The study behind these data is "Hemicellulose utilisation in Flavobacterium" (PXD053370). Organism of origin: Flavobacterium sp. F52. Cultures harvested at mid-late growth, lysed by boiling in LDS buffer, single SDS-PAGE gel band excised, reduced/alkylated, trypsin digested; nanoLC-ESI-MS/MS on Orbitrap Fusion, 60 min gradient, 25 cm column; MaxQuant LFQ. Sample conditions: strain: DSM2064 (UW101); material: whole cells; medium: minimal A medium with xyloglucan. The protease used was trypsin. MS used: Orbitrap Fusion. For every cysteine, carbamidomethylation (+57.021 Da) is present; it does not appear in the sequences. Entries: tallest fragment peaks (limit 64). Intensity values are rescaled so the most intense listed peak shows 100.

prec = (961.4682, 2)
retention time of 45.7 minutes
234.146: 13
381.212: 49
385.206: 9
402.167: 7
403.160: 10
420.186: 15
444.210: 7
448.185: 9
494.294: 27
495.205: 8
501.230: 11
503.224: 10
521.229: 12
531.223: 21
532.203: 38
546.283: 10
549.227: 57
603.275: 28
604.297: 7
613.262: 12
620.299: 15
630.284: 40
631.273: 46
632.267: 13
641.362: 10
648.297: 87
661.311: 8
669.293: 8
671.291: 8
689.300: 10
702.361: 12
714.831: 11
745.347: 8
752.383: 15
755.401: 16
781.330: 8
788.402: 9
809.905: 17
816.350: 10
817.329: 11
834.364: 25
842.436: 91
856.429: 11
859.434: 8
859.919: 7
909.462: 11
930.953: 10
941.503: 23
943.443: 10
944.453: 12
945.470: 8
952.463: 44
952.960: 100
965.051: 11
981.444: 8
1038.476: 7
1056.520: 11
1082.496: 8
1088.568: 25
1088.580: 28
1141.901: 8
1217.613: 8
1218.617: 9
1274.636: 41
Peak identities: y2 +SK (234.146), y3 +F (381.212), y4 +I (494.294), y5 +F (641.362), y6 +N (755.401), y7 +S (842.436), y8 +V (941.503), y9 +F (1088.580), y10 +E (1217.613), y11 +G (1274.636), b4 (420.186), b5 +E (549.227), b6 +V (648.297), b8 +GE (834.364), b4-NH3 (403.160), b5-H2O (531.223), b5-NH3 (532.203), b6-H2O (630.284), b6-NH3 (631.273), b8-H2O (816.350), b8-NH3 (817.329), a5 (521.229), a6 (620.299), p-H2O²⁺ (952.463), p-NH3²⁺ (952.960), int TNEV (444.210), y10 13C (1218.617)
ID: FGTNEVGEFVSNFIFSK
Posterior probability: 0.99
Next best: none
Modifications: none
Elemental formula: C90H128N20O27
Cleavages seen: 12 of 16
Observed mass: 1920.922 Da
Residues whose order the peaks leave open: F1-N4, S16-K17